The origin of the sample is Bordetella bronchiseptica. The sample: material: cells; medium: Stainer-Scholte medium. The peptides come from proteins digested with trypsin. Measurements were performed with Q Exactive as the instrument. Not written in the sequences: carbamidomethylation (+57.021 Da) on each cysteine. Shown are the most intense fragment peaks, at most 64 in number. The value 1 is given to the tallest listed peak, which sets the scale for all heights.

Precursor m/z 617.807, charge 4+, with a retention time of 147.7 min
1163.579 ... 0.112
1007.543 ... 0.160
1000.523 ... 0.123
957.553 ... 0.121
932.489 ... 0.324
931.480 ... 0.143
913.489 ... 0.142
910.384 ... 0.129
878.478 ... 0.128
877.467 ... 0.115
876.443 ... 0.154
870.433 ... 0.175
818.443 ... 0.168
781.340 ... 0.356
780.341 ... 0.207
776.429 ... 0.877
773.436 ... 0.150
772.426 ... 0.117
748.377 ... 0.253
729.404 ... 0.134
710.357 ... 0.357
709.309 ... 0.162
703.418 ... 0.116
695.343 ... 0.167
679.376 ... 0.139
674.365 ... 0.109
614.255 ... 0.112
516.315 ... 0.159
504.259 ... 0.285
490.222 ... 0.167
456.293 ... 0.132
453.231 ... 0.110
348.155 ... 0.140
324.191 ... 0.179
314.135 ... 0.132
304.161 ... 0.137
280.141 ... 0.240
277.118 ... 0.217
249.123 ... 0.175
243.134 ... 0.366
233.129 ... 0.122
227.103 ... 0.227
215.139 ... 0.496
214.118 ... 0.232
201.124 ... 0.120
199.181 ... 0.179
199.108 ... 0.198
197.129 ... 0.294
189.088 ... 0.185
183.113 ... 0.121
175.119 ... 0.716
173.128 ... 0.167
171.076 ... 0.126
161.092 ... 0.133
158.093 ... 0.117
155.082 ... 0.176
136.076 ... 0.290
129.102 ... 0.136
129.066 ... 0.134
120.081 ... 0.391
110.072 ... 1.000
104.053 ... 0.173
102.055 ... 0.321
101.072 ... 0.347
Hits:
* EIAAHLMQANPEYSHPYLVER (confident)
Modifications: none
Formula: C110H166N30O33S
Calculated mass: 2467.1954 Da
Backbone bonds with an ion: 10 of 20
Organism: Bordetella bronchiseptica
Observed mass: 2467.199 Da
Peak labels: 110.07 (immonium H) | 776.43 (y6) | 175.12 (y1) | 215.14 (a2) | 243.13 (b2) | 101.07 (immonium Q) | 102.06 (a1) | 136.08 (immonium Y) | 504.26 (b5-H2O) | 748.38 (b7-H2O) | 280.14 (internal AAH) | 227.10 (internal PE) | 199.11 (internal PE-CO) | 104.05 (immonium M) | 695.34 (y11 2+) | 516.32 (y4) | 876.44 (b8-H2O) | 913.49 (y7) | 679.38 (y5) | 304.16 (y2) | 1000.52 (y8) | 158.09 (y1-NH3) | 1163.58 (y9) | 614.26 (internal PEYSH) | 453.23 (internal AHLM)